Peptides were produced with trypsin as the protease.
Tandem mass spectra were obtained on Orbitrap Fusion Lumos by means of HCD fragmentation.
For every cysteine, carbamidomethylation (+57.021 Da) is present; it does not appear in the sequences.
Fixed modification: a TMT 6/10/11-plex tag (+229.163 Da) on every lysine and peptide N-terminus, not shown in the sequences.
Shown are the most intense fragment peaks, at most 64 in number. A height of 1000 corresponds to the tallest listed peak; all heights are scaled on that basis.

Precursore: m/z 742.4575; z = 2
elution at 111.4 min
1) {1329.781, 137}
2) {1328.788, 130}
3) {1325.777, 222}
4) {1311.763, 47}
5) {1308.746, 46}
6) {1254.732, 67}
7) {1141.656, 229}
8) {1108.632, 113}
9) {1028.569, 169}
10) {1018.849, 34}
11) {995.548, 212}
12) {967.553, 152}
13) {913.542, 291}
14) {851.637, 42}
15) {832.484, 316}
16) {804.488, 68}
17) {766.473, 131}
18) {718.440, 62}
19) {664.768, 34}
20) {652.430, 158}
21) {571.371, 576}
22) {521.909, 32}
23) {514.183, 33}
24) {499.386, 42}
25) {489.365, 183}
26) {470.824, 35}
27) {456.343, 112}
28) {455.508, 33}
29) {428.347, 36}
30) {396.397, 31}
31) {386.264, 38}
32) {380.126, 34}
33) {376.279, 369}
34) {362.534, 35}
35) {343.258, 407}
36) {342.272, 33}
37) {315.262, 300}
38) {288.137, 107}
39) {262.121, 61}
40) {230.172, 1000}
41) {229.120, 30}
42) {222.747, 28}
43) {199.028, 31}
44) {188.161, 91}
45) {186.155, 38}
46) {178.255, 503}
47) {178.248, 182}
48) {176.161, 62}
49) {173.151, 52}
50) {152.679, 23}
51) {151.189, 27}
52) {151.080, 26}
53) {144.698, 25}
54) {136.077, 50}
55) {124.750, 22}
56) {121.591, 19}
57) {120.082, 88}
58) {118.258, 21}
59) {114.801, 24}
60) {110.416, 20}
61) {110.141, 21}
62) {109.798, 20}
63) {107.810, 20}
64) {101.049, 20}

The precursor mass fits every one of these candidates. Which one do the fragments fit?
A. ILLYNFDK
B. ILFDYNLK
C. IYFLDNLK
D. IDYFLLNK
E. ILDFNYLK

E. Totals of matched b and y ions: 6 for A, 10 for B, 8 for C, 4 for D and 14 for E.

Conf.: high, 99%
Peak labels:
imm. F: 120.082
imm. Y: 136.077
int(LD): 229.120
whole tag: 230.172
int(FN): 262.121
a(1)+: 315.262
b(1)+: 343.258
y(1)+: 376.279
a(2)+: 428.347
b(2)+: 456.343
y(2)+: 489.365
b(3)+: 571.371
y(3)+: 652.430
b(4)+: 718.440
y(4)+: 766.473
a(5)+: 804.488
b(5)+: 832.484
y(5)+: 913.542
a(6)+: 967.553
b(6)+: 995.548
y(6)+: 1028.569
b(7)+: 1108.632
y(7)+: 1141.656